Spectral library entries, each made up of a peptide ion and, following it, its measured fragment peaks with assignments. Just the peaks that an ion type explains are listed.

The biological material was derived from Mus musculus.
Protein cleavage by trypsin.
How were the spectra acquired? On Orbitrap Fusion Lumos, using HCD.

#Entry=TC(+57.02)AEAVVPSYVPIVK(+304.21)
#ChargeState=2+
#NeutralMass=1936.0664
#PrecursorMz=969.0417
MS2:
760.525 999 y4,
451.320 556 y1,
550.389 325 y2,
1207.747 215 y8+i,
348.155 206 internal PSY,
361.118 182 internal C(+57.02)AE,
533.202 178 b5,
262.085 169 b2,
1206.740 151 y8,
859.595 137 y5,
333.122 135 b3,
515.193 123 b5-H2O,
632.270 123 b6,
432.154 111 internal C(+57.02)AEA,
462.165 111 b4,
272.124 109 internal AEA,
371.192 100 internal AEAV,
614.260 99 b6-H2O,
305.215 99 intact tag,
232.075 98 internal C(+57.02)A,
447.224 88 internal VPSY,
330.145 80 internal PSY-H2O,
201.087 78 internal AE,
444.155 73 b4-H2O,
310.212 68 internal VPI,
136.076 67 Y immonium,
315.113 62 b3-H2O,
211.144 60 internal PI,
604.278 58 a6,
505.207 54 a5,
185.092 54 internal PS,
300.155 50 internal EAV,
544.277 41 internal PSYVP,
171.112 29 internal AV,
167.081 28 internal PS-H2O,
143.118 23 internal AV-CO
$$$$
Reliability: almost certain, 99%

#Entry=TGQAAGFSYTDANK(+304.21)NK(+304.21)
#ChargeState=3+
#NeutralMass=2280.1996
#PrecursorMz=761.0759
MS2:
287.135 999 b3,
824.963 787 y9^2,
101.071 748 Q immonium,
591.877 674 y5^2,
451.320 658 y1,
305.215 648 intact tag,
358.172 626 b4,
699.914 515 y7^2,
565.363 507 y2,
927.011 424 y11^2,
159.077 399 b2,
963.031 333 y12^2+i,
781.945 317 y8^2+i,
257.124 299 internal GQA,
649.389 266 y6^2,
340.162 261 b4-H2O,
556.358 225 y4^2,
120.081 224 F immonium,
962.522 217 y12^2,
200.103 209 internal AAG,
499.337 207 y3^2,
781.445 187 y8^2,
269.124 145 b3-H2O,
918.496 138 y11-NH3^2,
411.197 132 b5-H2O,
954.020 116 y12-NH3^2,
468.220 113 b6-H2O,
141.066 108 b2-H2O
$$$$
Reliability: almost certain, 99%